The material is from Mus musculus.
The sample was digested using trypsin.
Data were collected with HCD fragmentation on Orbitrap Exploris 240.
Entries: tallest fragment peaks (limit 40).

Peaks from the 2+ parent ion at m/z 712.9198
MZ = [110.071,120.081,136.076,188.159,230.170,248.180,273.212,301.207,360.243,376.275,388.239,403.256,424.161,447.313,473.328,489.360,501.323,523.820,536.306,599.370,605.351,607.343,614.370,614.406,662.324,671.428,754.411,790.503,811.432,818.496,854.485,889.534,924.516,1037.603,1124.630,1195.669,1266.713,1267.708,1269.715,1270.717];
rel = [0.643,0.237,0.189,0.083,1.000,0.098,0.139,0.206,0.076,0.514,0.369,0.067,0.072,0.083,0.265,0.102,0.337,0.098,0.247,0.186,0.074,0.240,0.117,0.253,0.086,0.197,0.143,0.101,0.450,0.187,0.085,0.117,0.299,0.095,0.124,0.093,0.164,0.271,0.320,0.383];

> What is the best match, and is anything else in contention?
(tmt)-ASILGFAC(cam)K(tmt)
Estimated confidence: near certain, 99%

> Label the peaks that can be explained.
Imm-F at 120.081 | cleaved tag at 230.170 | a1+ at 273.212 | b1+ at 301.207 | a2+ at 360.243 | y1+ at 376.275 | b2+ at 388.239 | a3+ at 473.328 | b3+ at 501.323 | y2+ at 536.306 | y3+ at 607.343 | b4+ at 614.406 | b5+ at 671.428 | y4+ at 754.411 | a6+ at 790.503 | y5+ at 811.432 | b6+ at 818.496 | b7+ at 889.534 | y6+ at 924.516 | y7+ at 1037.603 | y8+ at 1124.630